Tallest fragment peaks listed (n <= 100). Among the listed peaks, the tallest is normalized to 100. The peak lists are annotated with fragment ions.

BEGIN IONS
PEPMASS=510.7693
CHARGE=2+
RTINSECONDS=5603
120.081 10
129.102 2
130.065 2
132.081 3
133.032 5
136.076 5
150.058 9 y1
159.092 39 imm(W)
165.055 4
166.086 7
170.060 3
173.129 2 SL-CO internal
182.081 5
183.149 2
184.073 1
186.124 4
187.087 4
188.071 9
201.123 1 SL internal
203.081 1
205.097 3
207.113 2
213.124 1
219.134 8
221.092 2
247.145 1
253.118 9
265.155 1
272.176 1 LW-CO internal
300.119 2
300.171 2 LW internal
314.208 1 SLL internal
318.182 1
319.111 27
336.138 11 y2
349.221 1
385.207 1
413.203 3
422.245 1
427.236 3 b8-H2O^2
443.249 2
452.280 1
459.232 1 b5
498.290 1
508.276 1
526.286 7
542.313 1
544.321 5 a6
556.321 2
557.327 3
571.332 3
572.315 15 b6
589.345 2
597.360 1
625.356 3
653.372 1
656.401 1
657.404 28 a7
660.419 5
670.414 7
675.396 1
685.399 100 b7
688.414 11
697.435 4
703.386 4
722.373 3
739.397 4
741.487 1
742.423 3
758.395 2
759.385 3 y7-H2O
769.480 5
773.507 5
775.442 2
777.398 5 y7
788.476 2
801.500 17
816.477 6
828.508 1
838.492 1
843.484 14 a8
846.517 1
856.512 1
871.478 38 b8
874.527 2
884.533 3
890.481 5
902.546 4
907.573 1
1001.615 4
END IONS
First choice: SRAGSLLWM (99%)
Mods: none
Formula: C45H73N13O12S
Monoisotopic mass: 1019.5222 Da
Error: +1.8 ppm
Explained intensity: 51%
Protein: SUN domain-containing protein 2 (SUN2, Q9UH99)
Taxon: Homo sapiens
Stretches of unproven order: S1-R2, A3-S5
Likely interfering peptide: PSDLLVNVY/2 at m/z 510.27, with y1 182.08, b3 300.12, b4 413.20, b5 526.29, b6 625.36, b7 739.40

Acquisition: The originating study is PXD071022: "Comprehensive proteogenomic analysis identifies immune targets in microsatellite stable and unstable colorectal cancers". Species sampled: Homo sapiens. The experiment did not involve protease digestion of the sample. Spectra were acquired on Orbitrap Ascend.